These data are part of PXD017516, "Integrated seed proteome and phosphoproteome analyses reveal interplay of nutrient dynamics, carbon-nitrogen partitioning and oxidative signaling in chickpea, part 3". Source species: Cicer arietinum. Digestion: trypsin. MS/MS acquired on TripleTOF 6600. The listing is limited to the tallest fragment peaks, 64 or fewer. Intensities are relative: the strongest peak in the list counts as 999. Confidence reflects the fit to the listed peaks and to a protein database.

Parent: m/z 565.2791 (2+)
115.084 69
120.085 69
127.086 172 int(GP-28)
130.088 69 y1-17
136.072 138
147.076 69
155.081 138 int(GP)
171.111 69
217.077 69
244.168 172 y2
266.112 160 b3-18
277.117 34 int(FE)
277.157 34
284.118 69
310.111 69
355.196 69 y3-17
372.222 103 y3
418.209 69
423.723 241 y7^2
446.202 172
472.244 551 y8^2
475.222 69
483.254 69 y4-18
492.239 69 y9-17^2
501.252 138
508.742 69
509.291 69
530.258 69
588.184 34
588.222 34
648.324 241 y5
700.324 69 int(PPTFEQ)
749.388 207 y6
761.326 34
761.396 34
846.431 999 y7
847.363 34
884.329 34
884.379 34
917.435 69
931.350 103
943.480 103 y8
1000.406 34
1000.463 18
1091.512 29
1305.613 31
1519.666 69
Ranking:
  EGPPTFEQPK (99%)
Mods: none
Calculated mass: 1128.5451 Da
Precursor mass error: -1.3 ppm
Matched intensity: 65%
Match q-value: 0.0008
Measured neutral mass: 1128.544 Da
Order taken from the database: E1-G2, F6-E7, P9-K10